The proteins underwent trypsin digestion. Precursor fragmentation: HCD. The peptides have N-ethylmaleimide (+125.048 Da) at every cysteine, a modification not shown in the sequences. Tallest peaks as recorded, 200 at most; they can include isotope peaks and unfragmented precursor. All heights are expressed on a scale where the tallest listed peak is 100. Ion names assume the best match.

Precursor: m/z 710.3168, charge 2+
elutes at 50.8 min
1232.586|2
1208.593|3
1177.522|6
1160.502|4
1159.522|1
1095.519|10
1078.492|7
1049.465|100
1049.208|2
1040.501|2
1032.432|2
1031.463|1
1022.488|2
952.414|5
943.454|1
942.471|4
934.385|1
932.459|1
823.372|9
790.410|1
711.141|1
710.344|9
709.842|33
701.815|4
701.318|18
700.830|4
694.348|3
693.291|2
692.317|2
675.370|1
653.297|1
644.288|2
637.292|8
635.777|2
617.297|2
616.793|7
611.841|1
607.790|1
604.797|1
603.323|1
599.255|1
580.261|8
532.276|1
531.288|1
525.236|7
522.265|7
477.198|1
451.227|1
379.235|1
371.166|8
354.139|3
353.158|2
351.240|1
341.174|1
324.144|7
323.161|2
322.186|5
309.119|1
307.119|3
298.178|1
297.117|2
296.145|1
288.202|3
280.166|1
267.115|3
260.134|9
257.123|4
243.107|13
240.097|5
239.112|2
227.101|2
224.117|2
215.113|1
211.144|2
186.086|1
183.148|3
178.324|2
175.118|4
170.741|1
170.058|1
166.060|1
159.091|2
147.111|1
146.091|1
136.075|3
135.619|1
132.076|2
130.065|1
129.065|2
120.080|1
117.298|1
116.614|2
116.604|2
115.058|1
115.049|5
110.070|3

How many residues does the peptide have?
Residue count: 12.

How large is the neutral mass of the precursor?
1418.619 Da, i.e. (m/z − 1.00728) × 2.

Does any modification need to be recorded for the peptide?
Negative.

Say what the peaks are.
115.049 → b2
120.080 → Imm-F
159.091 → Imm-W
175.118 → y1
186.086 → int GQ
215.113 → a3
227.101 → int PE
243.107 → b3
257.123 → int QQ
322.186 → y2
353.158 → b4-18
354.139 → b4-17
371.166 → b4
451.227 → y3
522.265 → y4
525.236 → y8(2+)
580.261 → y9-18(2+)
637.292 → y5
644.288 → y10-18(2+)
653.297 → y10(2+)
823.372 → y6
952.414 → y7
1031.463 → y8-18
1032.432 → y8-17
1049.465 → y8
1159.522 → y9-18
1160.502 → y9-17
1177.522 → y9

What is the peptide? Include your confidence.
GGQQPEWDAEFR
Estimated confidence: 99%
Next best: none